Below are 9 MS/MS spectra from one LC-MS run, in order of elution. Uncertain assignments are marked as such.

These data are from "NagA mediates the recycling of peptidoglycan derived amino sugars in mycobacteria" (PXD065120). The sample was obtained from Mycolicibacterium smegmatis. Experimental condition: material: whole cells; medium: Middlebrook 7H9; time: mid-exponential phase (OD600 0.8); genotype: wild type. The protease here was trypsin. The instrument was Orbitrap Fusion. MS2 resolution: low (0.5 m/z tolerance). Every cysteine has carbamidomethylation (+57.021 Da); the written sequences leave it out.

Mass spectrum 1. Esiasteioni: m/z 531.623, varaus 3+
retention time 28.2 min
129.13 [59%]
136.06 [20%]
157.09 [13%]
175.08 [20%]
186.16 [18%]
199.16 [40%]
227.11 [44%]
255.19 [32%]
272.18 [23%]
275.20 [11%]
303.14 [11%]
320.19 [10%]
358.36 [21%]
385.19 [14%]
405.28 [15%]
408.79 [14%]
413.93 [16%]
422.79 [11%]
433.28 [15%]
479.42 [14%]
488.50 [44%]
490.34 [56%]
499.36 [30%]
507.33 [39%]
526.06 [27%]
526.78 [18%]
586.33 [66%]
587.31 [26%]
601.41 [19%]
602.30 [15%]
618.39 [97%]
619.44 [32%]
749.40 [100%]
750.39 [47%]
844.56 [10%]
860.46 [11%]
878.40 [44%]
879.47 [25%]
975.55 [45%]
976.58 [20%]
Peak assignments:
- y1+ +R, 175.08
- y2+ +P, 272.18
- y3+ +L, 385.19
- y4+ +N, 499.36
- y5+ +S, 586.33
- y6+ +Y, 749.40
- y7+ +E, 878.40
- y8+ +P, 975.55
- y8++, 488.50
- b2+ +RY, 320.19
- b3+ +I, 433.28
- b4+ +G, 490.34
- b5+ +K, 618.39
- b6++ +P, 358.36
- b7+ +E, 844.56
- b7++, 422.79
- y1-H2O+, 157.09
- y2-NH3+, 255.19
- y7-H2O+, 860.46
- y8-H2O++, 479.42
- b2-NH3+, 303.14
- b5-NH3+, 601.41
- b7-H2O++, 413.93
- a1+, 129.13
- a3+, 405.28
- imm. Y, 136.06
- y5+ iso1, 587.31
- b5+ iso1, 619.44
- y6+ iso1, 750.39
- y7+ iso1, 879.47
- y8+ iso1, 976.58
Best candidate: RYIGKPEYSNLPR [99%]
Modifications: none; Chemical formula: C72H113N21O20; Observed mass: 1591.847 Da

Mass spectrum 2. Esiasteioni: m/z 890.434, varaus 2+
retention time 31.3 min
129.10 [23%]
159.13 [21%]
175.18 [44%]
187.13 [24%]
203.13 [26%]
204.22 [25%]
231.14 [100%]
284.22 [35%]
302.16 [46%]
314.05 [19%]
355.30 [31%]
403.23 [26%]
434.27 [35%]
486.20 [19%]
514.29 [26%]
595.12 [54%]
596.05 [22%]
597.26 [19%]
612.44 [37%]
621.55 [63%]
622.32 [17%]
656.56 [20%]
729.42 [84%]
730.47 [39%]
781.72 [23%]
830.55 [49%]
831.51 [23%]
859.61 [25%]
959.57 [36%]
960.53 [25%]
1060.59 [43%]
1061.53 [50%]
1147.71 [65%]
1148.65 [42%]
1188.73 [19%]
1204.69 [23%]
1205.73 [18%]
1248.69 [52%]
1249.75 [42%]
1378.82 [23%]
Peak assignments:
- y1+ +R, 175.18
- y4+ +TAS, 434.27
- y7+ +PVV, 729.42
- y8+ +T, 830.55
- y9+ +E, 959.57
- y10+ +T, 1060.59
- y11+ +S, 1147.71
- y12+ +T, 1248.69
- b2+ +TE, 231.14
- b3+ +A, 302.16
- b4+ +T, 403.23
- b3-H2O+, 284.22
- b5-H2O+, 514.29
- a2+, 203.13
- y7+ iso1, 730.47
- y8+ iso1, 831.51
- y9+ iso1, 960.53
- y11+ iso1, 1148.65
- y12+ iso1, 1249.75
Best candidate: TEATETSTETPVVTASR [99%]
Modifications: none; Chemical formula: C72H122N20O32; Observed mass: 1778.853 Da

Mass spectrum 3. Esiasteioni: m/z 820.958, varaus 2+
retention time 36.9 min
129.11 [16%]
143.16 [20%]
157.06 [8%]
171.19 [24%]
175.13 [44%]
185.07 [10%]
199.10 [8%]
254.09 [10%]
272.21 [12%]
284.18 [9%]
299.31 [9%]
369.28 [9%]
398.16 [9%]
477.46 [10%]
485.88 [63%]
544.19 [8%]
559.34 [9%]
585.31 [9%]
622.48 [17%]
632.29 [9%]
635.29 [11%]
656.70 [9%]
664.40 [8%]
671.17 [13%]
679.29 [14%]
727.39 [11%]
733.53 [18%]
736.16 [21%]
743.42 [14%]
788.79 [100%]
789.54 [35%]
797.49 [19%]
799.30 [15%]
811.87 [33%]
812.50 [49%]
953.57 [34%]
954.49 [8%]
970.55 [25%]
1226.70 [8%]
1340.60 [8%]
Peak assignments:
- y1+ +R, 175.13
- y9+, 970.55
- y9++, 485.88
- y12++ +GSE, 622.48
- y13++ +N, 679.29
- y14++ +L, 736.16
- b2+ +AV, 171.19
- b3+ +L, 284.18
- b4+ +N, 398.16
- b7+ +GSE, 671.17
- y1-H2O+, 157.06
- y7-NH3+, 743.42
- y9-NH3+, 953.57
- y12-NH3+, 1226.70
- y13-NH3+, 1340.60
- a2+, 143.16
- p-H2O++, 811.87
- y9-NH3+ iso1, 954.49
Best candidate: AVLNGSEPISAATVRR [90%]
Modifications: none; Chemical formula: C69H121N23O23; Observed mass: 1639.901 Da

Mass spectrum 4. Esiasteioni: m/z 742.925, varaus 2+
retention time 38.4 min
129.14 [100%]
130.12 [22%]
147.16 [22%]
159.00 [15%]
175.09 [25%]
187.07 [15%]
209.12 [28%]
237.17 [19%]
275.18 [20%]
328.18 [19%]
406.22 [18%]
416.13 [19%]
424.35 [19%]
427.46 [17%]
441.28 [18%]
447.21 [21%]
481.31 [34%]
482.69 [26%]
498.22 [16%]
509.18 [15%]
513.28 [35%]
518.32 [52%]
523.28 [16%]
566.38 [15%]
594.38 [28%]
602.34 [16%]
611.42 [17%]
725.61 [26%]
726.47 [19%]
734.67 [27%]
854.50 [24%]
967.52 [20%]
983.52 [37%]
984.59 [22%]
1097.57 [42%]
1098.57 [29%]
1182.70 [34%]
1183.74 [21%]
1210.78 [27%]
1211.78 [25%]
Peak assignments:
- y1+ +K, 147.16
- y2+ +K, 275.18
- b4+, 513.28
- b7+ +EVL, 854.50
- b8+ +E, 983.52
- b9+ +N, 1097.57
- b10+ +L, 1210.78
- a1+, 129.14
- a10+, 1182.70
- b8+ iso1, 984.59
- b9+ iso1, 1098.57
- b10+ iso1, 1211.78
Best candidate: RIQDEVLENLKK [99%]
Modifications: none; Chemical formula: C64H113N19O21; Observed mass: 1483.835 Da

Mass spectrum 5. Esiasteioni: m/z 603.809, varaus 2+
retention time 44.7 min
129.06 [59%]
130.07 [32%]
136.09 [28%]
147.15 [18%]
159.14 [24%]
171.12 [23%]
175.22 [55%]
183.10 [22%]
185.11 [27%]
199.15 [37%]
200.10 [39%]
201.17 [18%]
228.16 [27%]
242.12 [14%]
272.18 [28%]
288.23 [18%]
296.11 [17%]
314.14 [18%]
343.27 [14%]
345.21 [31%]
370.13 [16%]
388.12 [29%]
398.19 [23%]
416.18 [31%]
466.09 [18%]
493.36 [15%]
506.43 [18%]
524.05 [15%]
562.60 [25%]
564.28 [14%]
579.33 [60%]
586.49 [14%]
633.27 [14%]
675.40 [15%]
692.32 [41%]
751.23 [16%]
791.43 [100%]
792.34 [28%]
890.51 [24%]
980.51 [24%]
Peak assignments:
- y1+ +R, 175.22
- y5+, 579.33
- y6+ +I, 692.32
- y7+ +V, 791.43
- y8+ +V, 890.51
- b5+, 416.18
- b3-H2O+, 242.12
- b5-H2O+, 398.19
- a5+, 388.12
- imm. Y, 136.09
- y7+ iso1, 792.34
Best candidate: GSDGVVIPGSYR [90%]
Modifications: none; Chemical formula: C52H83N15O18; Observed mass: 1205.603 Da

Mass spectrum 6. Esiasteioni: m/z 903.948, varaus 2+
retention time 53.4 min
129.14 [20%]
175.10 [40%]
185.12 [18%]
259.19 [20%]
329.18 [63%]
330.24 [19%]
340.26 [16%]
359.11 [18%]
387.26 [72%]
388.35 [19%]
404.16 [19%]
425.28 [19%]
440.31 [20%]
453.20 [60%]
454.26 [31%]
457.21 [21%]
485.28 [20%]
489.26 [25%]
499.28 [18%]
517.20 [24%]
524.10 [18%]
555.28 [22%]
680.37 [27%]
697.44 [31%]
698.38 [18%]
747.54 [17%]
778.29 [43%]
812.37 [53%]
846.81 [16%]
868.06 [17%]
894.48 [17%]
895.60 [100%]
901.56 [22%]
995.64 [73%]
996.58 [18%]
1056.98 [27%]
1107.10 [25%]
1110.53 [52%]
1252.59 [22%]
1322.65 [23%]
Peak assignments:
- y1+ +R, 175.10
- y4+ +PPW, 555.28
- y10+, 995.64
- y11+ +D, 1110.53
- y13+ +PD, 1322.65
- b3+ +RGD, 329.18
- b5+ +GV, 485.28
- b7+ +PD, 697.44
- b8+ +D, 812.37
- b14+, 1252.59
- y3-H2O+, 440.31
- b7-NH3+, 680.37
- a1+, 129.14
- a5+, 457.21
- b7+ iso1, 698.38
- y10+ iso1, 996.58
Best candidate: RGDGVPDDGGVVAGPPWR [90%]
Modifications: none; Chemical formula: C78H119N25O25; Observed mass: 1805.881 Da

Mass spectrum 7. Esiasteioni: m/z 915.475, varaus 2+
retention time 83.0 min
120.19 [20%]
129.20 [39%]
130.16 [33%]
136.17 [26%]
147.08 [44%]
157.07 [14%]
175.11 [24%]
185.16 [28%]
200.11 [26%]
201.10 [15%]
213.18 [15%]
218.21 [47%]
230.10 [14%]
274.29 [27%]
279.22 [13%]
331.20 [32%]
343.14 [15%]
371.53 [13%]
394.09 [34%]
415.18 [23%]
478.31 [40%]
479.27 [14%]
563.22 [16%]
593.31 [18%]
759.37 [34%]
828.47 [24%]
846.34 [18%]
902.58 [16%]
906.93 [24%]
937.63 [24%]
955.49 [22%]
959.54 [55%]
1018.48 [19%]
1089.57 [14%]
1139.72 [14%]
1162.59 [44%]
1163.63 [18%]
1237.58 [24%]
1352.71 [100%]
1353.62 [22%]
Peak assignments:
- y1+ +K, 147.08
- y2+ +A, 218.21
- y3+ +L, 331.20
- y4+ +F, 478.31
- y5+ +D, 593.31
- b6+, 759.37
- b7+ +S, 846.34
- b8+ +I, 959.54
- b10+ +YD, 1237.58
- b11+ +D, 1352.71
- y2-H2O+, 200.11
- b7-H2O+, 828.47
- a1+, 129.20
- imm. F, 120.19
- imm. Y, 136.17
- y4+ iso1, 479.27
- b11+ iso1, 1353.62
Best candidate: RFIVNESIYDDFLAK [99%]
Modifications: none; Chemical formula: C85H128N20O25; Observed mass: 1828.935 Da

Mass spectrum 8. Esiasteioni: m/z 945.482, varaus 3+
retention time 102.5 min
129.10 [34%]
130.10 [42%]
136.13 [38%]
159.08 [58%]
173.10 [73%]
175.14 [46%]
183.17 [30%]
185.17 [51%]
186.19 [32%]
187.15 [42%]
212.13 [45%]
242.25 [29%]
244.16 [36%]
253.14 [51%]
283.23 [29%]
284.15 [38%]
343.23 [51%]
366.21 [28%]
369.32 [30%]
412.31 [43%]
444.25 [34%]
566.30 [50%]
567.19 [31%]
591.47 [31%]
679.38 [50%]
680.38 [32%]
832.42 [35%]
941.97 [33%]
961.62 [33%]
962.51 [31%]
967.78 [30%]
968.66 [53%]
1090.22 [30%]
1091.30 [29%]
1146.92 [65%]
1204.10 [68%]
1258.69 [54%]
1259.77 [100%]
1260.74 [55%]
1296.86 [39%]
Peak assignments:
- y19++, 1090.22
- y20++ +L, 1146.92
- b2+ +DG, 173.10
- b3+ +A, 244.16
- y1-H2O+, 129.10
- b4-H2O+, 283.23
- y17++ or b18-NH3++, 967.78
- imm. Y, 136.13
Best candidate: DGAGELLEDVRLFDVYTGPQIGEGRK [60%]
Observed mass: 2833.424 Da

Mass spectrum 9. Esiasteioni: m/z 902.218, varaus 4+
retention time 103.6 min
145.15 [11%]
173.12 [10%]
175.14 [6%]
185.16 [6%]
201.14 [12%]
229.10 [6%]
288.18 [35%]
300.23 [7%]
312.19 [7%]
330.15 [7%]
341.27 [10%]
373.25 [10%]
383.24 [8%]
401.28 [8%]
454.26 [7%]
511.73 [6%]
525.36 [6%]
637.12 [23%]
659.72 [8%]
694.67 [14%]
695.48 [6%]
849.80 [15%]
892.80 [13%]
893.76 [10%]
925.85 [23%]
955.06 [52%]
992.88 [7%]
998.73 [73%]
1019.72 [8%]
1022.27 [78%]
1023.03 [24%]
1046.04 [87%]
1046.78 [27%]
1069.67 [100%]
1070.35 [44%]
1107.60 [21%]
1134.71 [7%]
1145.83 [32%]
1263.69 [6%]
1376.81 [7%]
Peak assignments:
- y1+ +R, 175.14
- y4++ +PGQ, 229.10
- y11++, 637.12
- y12++ +D, 694.67
- y17+++, 659.72
- y18++ +D, 1046.04
- y23+++, 849.80
- y24+++ +E, 892.80
- y25+++ +V, 925.85
- y28+++ +AMS, 1022.27
- y30+++ +AA, 1069.67
- b2+ +TA, 173.12
- b3+ +D, 288.18
- b4+ +I, 401.28
- b4++, 201.14
- b4-H2O+, 383.24
- b5-H2O+, 454.26
- b6-H2O+, 525.36
- a2+, 145.15
- a4+ or b8++, 373.25
Best candidate: TADIAAAMSVEALLGTDRVFADDLQALRPHPGQR [90%]
Modifications: none; Chemical formula: C155H253N47O50S; Observed mass: 3604.843 Da